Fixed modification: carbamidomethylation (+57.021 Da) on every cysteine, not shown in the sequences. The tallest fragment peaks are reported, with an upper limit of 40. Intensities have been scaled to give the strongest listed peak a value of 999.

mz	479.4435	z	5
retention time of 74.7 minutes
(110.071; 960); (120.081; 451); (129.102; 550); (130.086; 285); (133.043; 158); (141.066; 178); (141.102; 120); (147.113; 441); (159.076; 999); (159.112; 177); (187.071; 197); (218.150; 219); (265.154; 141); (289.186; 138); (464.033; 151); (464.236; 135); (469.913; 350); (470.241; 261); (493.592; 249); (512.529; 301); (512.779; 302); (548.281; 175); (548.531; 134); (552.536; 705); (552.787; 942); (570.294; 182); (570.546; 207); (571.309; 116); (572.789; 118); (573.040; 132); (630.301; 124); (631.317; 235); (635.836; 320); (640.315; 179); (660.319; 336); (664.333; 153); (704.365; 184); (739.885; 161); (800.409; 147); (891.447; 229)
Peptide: DACLREAVAHENNRALFHAAK 90%
PTMs: only the fixed ones; Calculated mass: 2392.1818 Da; Share of listed intensity explained: 50%; Bond coverage: 8 of 20; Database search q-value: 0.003; Protein: Gamma-soluble NSF attachment protein (NAPG, Q99747); Position in protein: 56-76; Measured neutral mass: 2392.181 Da
Annotated peaks: H immonium = 110.071, F immonium = 120.081, y1-H2O = 129.102, y1-NH3 = 130.086, C(cam) immonium = 133.043, y1 = 147.113, a2 = 159.076, b2 = 187.071, y2 = 218.150, y3 = 289.186, y12^3+ = 469.913, y13^3+ = 493.592, y10^2+ = 571.309, y11^2+ = 635.836, y12^2+ = 704.365, y13^2+ = 739.885

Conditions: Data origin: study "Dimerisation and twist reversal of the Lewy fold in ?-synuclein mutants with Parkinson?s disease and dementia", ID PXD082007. Sample source (organism): Homo sapiens. The sample: material: brain; extract: sarkosyl-insoluble fraction; method: label-free LC-MS/MS, Q Exactive Plus. Proteins were digested with trypsin. Fragmented by HCD.